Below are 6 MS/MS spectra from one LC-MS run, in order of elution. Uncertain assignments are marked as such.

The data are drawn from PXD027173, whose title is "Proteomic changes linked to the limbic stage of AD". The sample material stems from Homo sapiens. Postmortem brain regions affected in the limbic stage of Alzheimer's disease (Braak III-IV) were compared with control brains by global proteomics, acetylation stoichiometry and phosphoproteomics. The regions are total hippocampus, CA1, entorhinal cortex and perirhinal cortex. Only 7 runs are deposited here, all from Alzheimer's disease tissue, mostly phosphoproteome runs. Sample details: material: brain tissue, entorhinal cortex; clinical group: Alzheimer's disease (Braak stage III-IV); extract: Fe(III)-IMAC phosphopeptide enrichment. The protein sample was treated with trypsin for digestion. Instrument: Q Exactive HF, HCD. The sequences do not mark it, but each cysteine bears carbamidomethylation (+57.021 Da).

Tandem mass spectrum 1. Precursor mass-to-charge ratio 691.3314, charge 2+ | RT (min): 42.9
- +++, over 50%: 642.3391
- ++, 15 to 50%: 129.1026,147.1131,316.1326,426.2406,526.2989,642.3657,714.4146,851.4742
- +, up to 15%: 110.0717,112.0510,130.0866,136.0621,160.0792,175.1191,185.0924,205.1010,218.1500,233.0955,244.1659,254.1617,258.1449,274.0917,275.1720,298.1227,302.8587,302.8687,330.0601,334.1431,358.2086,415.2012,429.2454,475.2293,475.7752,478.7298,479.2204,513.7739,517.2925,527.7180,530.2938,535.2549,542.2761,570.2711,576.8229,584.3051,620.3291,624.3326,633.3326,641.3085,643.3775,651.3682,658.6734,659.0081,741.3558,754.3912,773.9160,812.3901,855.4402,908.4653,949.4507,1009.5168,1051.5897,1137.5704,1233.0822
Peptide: MTTVHAITAT(ph)QK
Confidence: 98%
Other possibilities: nothing close
Bonds covered: 9 of 11; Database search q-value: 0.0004; Taxon: Homo sapiens
Interpreted peaks: 147.11 y1, 275.17 y2, 741.36 y6, 812.39 y7, 949.45 y8, 475.23 y8^2+, 233.10 b2, 334.14 b3, 570.27 b5, 641.31 b6, 754.39 b7, 855.44 b8, 129.10 y1-H2O, 130.09 y1-NH3, 258.14 y2-NH3, 358.21 y3-H3PO4, 429.25 y4-H3PO4, 530.29 y5-H3PO4, 643.38 y6-H3PO4, 714.41 y7-H3PO4, 851.47 y8-H3PO4, 426.24 y8-H3PO4^2+, 475.78 y9-H3PO4^2+, 1051.59 y10-H3PO4, 526.30 y10-H3PO4^2+, 576.82 y11-H3PO4^2+, 316.13 b3-H2O, 415.20 b4-H2O, 908.47 b9-H2O, 1009.52 b10-H3PO4, 1137.57 b11-H3PO4, 205.10 a2, 542.28 a5, 642.34 parent-H3PO4^2+, 110.07 H immonium

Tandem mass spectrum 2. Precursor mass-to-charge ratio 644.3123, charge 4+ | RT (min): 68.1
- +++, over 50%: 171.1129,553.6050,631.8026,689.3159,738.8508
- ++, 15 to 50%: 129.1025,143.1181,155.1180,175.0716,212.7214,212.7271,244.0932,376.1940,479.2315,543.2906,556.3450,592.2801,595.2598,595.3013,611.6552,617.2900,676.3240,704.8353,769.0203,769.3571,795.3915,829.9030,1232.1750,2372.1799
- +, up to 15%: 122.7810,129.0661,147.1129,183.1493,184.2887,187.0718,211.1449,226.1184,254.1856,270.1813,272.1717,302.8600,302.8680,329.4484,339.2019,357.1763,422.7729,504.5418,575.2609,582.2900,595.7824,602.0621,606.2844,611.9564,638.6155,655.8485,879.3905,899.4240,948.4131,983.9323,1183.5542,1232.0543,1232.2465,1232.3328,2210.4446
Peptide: AVVPLQAGDGEEGPAPEPHS(ph)PPSKK
Confidence: 98%
Other possibilities: nothing close
Bonds covered: 12 of 24; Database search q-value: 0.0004; Taxon: Homo sapiens
Interpreted peaks: 147.11 y1, 556.35 y5, 479.23 y8^2+, 1183.55 y10, 592.28 y10^2+, 676.32 y12^2+, 704.84 y13^2+, 769.36 y14^2+, 575.26 y16^3+, 948.41 y18^2+, 983.93 y19^2+, 769.02 y22^3+, 171.11 b2, 270.18 b3, 129.10 y1-H2O, 543.29 y10-H3PO4^2+, 655.85 y13-H3PO4^2+, 899.42 y18-H3PO4^2+, 143.12 a2, 226.12 internal GPA, 244.09 internal AGD, 339.20 internal PLQ, 582.29 internal PLQAGD

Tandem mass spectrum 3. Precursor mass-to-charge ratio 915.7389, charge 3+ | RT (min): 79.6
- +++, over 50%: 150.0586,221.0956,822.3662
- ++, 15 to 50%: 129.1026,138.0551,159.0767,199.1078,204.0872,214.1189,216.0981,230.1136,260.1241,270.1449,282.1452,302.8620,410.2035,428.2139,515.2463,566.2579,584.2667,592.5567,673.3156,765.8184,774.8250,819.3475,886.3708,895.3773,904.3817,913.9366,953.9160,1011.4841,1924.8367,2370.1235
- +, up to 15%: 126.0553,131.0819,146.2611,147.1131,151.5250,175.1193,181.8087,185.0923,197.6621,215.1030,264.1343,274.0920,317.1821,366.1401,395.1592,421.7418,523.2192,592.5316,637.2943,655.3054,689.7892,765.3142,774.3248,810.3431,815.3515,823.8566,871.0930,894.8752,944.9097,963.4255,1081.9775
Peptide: SATPATDGRAT(ph)PATEESTVPTTQSSAM
Confidence: 50%
Other possibilities: SATPATDGRATPATEES(ph)TVPTTQSSAM - 20%; SATPATDGRATPAT(ph)EESTVPTTQSSAM - 10%; SATPATDGRATPATEEST(ph)VPTTQSSAM - 10%
Taxon: Homo sapiens
Interpreted peaks (best match): 150.06 y1, 221.10 y2, 395.16 y4, 523.22 y5, 822.37 y8, 159.08 b2, 260.12 b3, 428.21 b5, 410.20 b5-H2O, 1011.48 b11-H3PO4, 904.38 b18-NH3^2+, 953.92 b19-NH3^2+, 131.08 a2, 270.14 internal ATP, 515.25 internal PTTQS

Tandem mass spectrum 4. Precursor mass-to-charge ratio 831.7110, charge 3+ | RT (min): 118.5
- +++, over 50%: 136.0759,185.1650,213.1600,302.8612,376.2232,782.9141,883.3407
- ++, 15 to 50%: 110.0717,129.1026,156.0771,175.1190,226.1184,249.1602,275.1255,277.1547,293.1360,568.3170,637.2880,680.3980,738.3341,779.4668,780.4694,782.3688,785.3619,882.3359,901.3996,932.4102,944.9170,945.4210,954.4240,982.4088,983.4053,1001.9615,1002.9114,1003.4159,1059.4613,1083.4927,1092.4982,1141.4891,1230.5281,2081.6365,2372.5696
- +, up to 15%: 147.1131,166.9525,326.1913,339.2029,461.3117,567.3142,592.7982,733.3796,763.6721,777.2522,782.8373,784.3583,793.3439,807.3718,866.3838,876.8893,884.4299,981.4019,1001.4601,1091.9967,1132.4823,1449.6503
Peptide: VLYLSAFTS(ph)KDEGTYTCALHH
Confidence: 45%
Other possibilities: VLYLSAFT(ph)SKDEGTYTCALHH - 15%; VLYLS(ph)AFTSKDEGTYTCALHH - 15%; VLYLSAFTSKDEGT(ph)YTCALHH - 10%
Taxon: Homo sapiens
Interpreted peaks (best match): 156.08 y1, 293.14 y2, 637.29 y5, 738.33 y6, 901.40 y7, 1059.46 y9, 1002.91 y17^2+, 213.16 b2, 376.22 b3, 275.13 y2-H2O, 1132.48 y19-NH3^2+, 1092.00 b19-H2O^2+, 185.17 a2, 110.07 H immonium, 136.08 Y immonium, 1003.42 y17^2+ isotope, 1092.50 b19-H2O^2+ isotope

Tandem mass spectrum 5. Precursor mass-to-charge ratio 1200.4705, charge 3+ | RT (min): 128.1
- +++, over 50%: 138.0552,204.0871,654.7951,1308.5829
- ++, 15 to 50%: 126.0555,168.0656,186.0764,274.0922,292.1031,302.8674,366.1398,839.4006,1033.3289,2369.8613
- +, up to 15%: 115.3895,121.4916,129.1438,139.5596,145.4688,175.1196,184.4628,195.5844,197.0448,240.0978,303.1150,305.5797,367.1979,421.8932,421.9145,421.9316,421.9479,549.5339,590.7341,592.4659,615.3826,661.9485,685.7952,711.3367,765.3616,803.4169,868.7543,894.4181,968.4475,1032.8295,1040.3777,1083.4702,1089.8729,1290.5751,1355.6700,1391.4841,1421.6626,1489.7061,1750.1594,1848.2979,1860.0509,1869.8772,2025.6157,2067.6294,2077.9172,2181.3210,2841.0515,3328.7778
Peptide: FYYS(ph)EDDHGDECSYTDLLPQDEGGGGYSSVR with an M+1 precursor
Confidence: 35%
Other possibilities: FYYSEDDHGDECS(ph)YTDLLPQDEGGGGYSSVR with an M+1 precursor - 10%
Interpreted peaks (best match): 175.12 y1, 839.40 y9, 968.45 y10, 1083.47 y11, 1308.58 y13, 654.80 y13^2+, 1421.66 y14, 711.34 y14^2+, 1032.83 b16^2+, 1290.58 y13-H2O, 1040.38 b17-H3PO4^2+, 2369.86 b19-H2O, 1033.33 b16^2+ isotope

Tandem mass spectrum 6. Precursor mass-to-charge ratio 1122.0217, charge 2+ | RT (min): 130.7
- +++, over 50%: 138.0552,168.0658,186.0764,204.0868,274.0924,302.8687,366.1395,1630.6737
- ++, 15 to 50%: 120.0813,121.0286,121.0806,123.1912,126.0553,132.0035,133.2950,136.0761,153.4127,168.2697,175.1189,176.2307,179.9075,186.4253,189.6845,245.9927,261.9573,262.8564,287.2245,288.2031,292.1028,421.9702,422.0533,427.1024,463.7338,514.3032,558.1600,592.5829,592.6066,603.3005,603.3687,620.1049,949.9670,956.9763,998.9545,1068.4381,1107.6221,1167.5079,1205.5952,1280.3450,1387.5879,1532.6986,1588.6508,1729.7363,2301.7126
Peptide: VFGPIVNEGYVNTDS(ph)GPELR
Confidence: 70%
Other possibilities: VFGPIVNEGYVNT(ph)DSGPELR - 20%
Taxon: Homo sapiens
Interpreted peaks (best match): 175.12 y1, 288.20 y2, 1068.44 y9, 1167.51 y10, 1387.59 y12, 1630.67 y14, 998.95 y18^2+, 514.30 b5, 1729.74 b16, 1532.70 y14-H3PO4, 949.97 y18-H3PO4^2+, 120.08 F immonium, 136.08 Y immonium